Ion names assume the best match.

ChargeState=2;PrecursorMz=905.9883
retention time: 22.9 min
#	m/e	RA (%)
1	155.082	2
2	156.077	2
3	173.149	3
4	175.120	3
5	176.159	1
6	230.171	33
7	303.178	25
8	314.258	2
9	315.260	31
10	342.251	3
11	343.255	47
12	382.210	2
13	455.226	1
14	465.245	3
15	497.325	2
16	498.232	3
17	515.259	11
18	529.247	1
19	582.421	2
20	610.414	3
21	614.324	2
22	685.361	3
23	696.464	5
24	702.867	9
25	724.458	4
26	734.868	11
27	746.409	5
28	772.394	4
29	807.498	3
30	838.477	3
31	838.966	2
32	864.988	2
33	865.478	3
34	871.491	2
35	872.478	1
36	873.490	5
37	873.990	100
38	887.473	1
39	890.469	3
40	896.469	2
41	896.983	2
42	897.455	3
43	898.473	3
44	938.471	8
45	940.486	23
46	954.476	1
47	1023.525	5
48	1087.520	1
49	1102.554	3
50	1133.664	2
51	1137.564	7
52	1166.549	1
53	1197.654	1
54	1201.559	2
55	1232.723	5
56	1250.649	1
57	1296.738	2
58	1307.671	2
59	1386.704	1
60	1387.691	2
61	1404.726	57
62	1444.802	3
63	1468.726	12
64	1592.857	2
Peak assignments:
175.120 → y1+ +R
303.178 → y3+ +AG
515.259 → y5+ +PD
614.324 → y6+ +V
685.361 → y7+ +A
772.394 → y8+ +S
940.486 → y10+ +PA
1087.520 → y11+ +M[+15.9949]
1201.559 → y12+ +N
1468.726 → y15+ +PGL
734.868 → y15++
343.255 → b1+ +[+229.1629]-I
497.325 → b3+ +PG
610.414 → b4+ +L
724.458 → b5+ +N
871.491 → b6+ +M[+15.9949]
1197.654 → b10+
1296.738 → b11+ +V
498.232 → y5-NH3+
1023.525 → y11-CH4SO+
1137.564 → y12-CH4SO+
1250.649 → y13-CH4SO+
1307.671 → y14-CH4SO+
1404.726 → y15-CH4SO+
702.867 → y15-CH4SO++
807.498 → b6-CH4SO+
1232.723 → b11-CH4SO+
1444.802 → b13-CH4SO+
315.260 → a1+
582.421 → a4+
696.464 → a5+
873.990 → precursor-CH4SO++
896.983 → precursor-H2O++
382.210 → int. PGLN
529.247 → int. PGLNM[+15.9949]
230.171 → cleaved tag
Possible identities:
- [+229.1629]-IPGLNM[+15.9949]PASAVPDAGR - 99%
Molecular formula: C75[13C]4H132N21[15N]O24S
Calculated mass: 1809.9610 Da
Observed mass: 1809.962 Da

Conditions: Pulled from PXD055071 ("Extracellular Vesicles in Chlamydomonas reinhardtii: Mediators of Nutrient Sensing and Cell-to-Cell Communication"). Sample: Chlamydomonas reinhardtii. Experimental condition: material: extracellular vesicles from culture medium. Proteins were subjected to digestion with trypsin. Note that the data were acquired on Orbitrap Fusion with HCD fragmentation.